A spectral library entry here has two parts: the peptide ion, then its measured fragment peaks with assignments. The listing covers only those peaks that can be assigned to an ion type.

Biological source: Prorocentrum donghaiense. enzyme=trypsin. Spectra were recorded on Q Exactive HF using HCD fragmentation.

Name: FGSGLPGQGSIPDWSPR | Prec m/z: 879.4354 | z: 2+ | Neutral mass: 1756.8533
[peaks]
101.071 0.110 = imm Q, 120.081 0.326 = imm F, 159.091 0.201 = imm W, 175.119 0.185 = y1,
268.165 0.147 = internal-GLP, 272.171 0.137 = y2, 283.140 0.219 = internal-PGQ, 315.166 0.150 = internal-GSGL,
331.140 0.106 = b4-H2O, 349.149 0.121 = b4, 359.205 0.115 = y3, 545.282 0.572 = y4,
757.361 0.674 = y6, 1014.498 0.277 = y9, 1199.574 0.142 = y11, 1296.631 1.000 = y12
$$$$
Posterior probability: 99%

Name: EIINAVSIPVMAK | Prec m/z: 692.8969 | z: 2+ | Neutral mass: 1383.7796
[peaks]
129.102 0.276 = y1-H2O, 130.086 0.070 = y1-NH3, 147.112 0.132 = y1, 159.113 0.320 = internal-VS-CO,
186.088 0.095 = internal-NA, 187.107 0.055 = internal-VS, 197.128 0.323 = internal-PV, 215.139 1.000 = a2,
218.151 0.059 = y2, 225.124 0.065 = b2-H2O, 228.134 0.346 = internal-IN, 243.133 0.658 = b2,
285.154 0.072 = internal-NAV, 299.173 0.187 = internal-INA, 328.169 0.127 = internal-PVM, 349.189 0.113 = y3,
399.203 0.091 = internal-PVMA, 523.283 0.112 = b5-H2O, 545.311 0.998 = y5, 745.430 0.462 = y7,
844.494 0.404 = y8, 915.530 0.079 = y9, 1029.575 0.225 = y10
$$$$
Posterior probability: 99%

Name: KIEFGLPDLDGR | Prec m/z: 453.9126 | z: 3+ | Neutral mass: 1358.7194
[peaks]
102.055 0.045 = imm E, 120.081 0.229 = imm F, 158.092 0.075 = y1-NH3, 175.118 0.104 = y1,
185.092 0.225 = internal-PD-CO, 213.087 0.387 = internal-PD, 214.191 0.083 = a2, 215.112 0.056 = y2-NH3,
232.140 1.000 = y2, 330.140 0.054 = y3-NH3, 334.140 0.118 = internal-EFG, 336.669 0.077 = y6 2+,
347.166 0.199 = y3, 353.216 0.065 = b3-H2O, 441.196 0.049 = internal-PDLD, 447.221 0.087 = internal-IEFG,
460.250 0.485 = y4, 575.273 0.675 = y5, 660.404 0.099 = a6, 672.330 0.508 = y6,
688.402 0.149 = b6
$$$$
Posterior probability: 99%

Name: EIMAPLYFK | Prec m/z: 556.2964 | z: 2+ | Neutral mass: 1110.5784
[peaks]
102.055 0.073 = a1, 104.053 0.969 = imm M, 120.081 0.270 = imm F, 129.102 0.146 = y1-H2O,
136.076 0.158 = imm Y, 147.113 0.225 = y1, 175.089 0.149 = internal-MA-CO, 183.149 0.216 = internal-PL-CO,
203.083 0.069 = internal-MA, 211.143 0.276 = internal-PL, 215.139 1.000 = a2, 225.122 0.066 = b2-H2O,
243.133 0.228 = b2, 282.182 0.050 = internal-APL, 294.181 0.197 = y2, 356.162 0.280 = b3-H2O,
374.206 0.241 = internal-PLY, 457.243 0.311 = y3, 521.276 0.048 = internal-PLYF, 667.382 0.501 = y5,
738.414 0.162 = y6, 869.456 0.147 = y7
$$$$
Posterior probability: 99%